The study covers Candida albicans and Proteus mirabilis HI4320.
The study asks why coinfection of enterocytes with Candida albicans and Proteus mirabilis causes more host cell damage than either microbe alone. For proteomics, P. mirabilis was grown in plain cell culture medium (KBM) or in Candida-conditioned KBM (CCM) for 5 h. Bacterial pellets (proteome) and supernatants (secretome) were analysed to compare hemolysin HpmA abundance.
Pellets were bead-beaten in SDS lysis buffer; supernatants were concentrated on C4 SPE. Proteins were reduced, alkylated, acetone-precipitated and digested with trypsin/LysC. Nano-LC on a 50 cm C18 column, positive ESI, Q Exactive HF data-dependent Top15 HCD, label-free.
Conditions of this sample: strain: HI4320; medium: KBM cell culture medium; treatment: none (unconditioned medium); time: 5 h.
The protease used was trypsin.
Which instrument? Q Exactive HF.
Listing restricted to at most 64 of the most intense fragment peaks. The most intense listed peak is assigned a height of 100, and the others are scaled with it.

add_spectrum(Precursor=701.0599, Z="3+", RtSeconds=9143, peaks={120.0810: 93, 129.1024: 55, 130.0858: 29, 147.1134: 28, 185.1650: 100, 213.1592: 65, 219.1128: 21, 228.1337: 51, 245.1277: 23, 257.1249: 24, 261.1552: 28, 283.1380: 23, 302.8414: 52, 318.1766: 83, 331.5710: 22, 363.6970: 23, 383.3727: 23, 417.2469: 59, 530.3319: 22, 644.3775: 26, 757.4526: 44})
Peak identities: {"147.1134": "y1", "261.1552": "y2", "318.1766": "y3", "417.2469": "y4", "530.3319": "y5", "644.3775": "y6", "757.4526": "y7", "213.1592": "b2", "129.1024": "y1-H2O", "130.0858": "y1-NH3", "185.1650": "a2", "219.1128": "internal FA", "228.1337": "internal IN", "257.1249": "internal QQ", "120.0810": "Imm-F"}
Suggested sequence: LVFAEGVSATIQQINIVGNK
Assignment confidence: 0.90
Also possible: none in contention
PTMs: none
Monoisotopic mass: 2100.1579 Da
Precursor mass error: -0.0 ppm
Cleavages seen: 8 of 19
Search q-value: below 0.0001
Taxon: Proteus mirabilis
Neutral mass: 2100.158 Da
Stretches of unproven order: L1-V2, F3-Q13